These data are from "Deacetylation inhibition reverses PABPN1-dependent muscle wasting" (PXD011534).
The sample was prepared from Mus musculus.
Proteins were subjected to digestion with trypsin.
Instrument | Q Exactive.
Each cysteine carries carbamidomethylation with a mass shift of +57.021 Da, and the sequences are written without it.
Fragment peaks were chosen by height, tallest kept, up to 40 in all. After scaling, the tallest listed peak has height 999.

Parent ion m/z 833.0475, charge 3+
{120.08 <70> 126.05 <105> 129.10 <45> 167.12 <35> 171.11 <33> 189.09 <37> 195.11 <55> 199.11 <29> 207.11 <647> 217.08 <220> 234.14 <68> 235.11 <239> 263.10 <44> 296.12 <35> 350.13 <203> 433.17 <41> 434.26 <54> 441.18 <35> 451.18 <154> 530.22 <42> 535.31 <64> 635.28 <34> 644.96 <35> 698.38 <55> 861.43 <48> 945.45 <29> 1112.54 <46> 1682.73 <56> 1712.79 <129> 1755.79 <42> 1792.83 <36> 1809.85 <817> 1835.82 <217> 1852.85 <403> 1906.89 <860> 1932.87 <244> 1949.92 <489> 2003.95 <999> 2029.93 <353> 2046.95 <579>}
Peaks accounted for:
- 234.14: y2
- 434.26: y4
- 535.31: y5
- 698.38: y6
- 861.43: y7
- 1112.54: y9
- 1755.79: y14
- 1852.85: y15
- 1949.92: y16
- 2046.95: y17
- 235.11: b2
- 350.13: b3
- 451.18: b4
- 129.10: y1-H2O
- 1835.82: y15-NH3
- 1932.87: y16-NH3
- 2029.93: y17-NH3
- 433.17: b4-H2O
- 530.22: b5-H2O
- 207.11: a2
- 167.12: int(PP-CO)
- 171.11: int(TP-CO)
- 189.09: int(TS)
- 195.11: int(PP)
- 199.11: int(TP)
- 217.08: int(DT)
- 263.10: int(FD)
- 441.18: int(NYY)
- 635.28: int(PPPPMD)
- 120.08: F immonium
Rank 1: SFDTPPPPMDEK[Carbamyl]HNYYTSISK
Estimated probability: 80%
Also possible: something unlisted 20%
Observed mass: 2496.121 Da